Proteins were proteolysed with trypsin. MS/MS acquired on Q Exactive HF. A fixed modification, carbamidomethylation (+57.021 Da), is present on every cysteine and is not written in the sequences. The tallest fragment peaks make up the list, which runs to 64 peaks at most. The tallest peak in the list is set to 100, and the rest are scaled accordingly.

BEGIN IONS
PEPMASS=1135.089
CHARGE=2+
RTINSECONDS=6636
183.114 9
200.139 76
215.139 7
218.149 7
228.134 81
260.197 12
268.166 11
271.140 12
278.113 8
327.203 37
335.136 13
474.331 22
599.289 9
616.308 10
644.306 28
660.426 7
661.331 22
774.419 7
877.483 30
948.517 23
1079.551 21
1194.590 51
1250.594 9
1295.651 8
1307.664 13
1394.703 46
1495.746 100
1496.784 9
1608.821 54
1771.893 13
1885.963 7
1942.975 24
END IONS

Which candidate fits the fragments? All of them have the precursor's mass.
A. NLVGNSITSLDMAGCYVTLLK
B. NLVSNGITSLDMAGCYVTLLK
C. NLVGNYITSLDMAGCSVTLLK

Option C. The counts of b and y ions that match are 7 for A, 5 for B and 18 for C.

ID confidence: 0.90
Matched peaks:
m/z 200.139: a2+
m/z 215.139: internal-IT
m/z 228.134: b2+
m/z 260.197: y2+
m/z 271.140: internal-VGN
m/z 278.113: internal-NY
m/z 327.203: b3+
m/z 335.136: internal-GNY
m/z 474.331: y4+
m/z 644.306: b6-NH3+
m/z 660.426: y6+
m/z 661.331: b6+
m/z 774.419: b7+
m/z 877.483: y8+
m/z 948.517: y9+
m/z 1079.551: y10+
m/z 1194.590: y11+
m/z 1307.664: y12+
m/z 1394.703: y13+
m/z 1495.746: y14+
m/z 1608.821: y15+
m/z 1771.893: y16+
m/z 1885.963: y17+
m/z 1942.975: y18+